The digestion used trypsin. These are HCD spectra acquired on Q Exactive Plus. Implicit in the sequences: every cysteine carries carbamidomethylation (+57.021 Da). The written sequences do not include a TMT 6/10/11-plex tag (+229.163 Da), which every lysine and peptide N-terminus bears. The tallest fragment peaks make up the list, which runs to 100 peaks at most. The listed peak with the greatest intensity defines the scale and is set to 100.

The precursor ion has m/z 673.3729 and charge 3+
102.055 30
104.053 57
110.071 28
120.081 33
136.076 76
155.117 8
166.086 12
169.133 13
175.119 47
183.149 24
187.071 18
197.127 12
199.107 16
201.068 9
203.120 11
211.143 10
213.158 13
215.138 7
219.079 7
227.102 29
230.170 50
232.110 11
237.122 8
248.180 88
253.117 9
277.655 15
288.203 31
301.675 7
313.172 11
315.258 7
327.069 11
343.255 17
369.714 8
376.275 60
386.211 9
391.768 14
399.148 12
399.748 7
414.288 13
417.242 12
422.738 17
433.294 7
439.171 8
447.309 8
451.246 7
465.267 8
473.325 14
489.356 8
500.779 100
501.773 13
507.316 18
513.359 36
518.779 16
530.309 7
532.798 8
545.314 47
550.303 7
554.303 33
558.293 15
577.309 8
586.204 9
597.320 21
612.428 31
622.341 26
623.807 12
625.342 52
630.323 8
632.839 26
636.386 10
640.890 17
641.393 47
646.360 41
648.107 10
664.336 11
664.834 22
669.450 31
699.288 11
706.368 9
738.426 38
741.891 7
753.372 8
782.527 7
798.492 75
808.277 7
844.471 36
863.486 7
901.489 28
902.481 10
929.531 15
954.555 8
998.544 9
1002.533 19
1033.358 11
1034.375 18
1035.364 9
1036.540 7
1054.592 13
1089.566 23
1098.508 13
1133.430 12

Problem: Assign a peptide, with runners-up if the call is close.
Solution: LAVVGEMSTYLAHEIR [99%]

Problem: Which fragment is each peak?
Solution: immonium E 102.055, immonium M 104.053, immonium H 110.071, immonium Y 136.076, y1 175.119, cleaved tag 230.170, y4++ 277.655, y2 288.203, y5++ 313.172, a1 315.258, b1 343.255, y6++ 369.714, b2 414.288, y3 417.242, y7++ 451.246, y8++ 501.773, b3 513.359, y4 554.303, b4 612.428, y5 625.342, b5 669.450, y6 738.426, y13++ 753.372, b6 798.492, y7 901.489, b7 929.531, b8-H2O 998.544, y8 1002.533, y9 1089.566

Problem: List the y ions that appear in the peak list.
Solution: y1, y2, y3, y4, y5, y6, y7, y8, y9 and y13.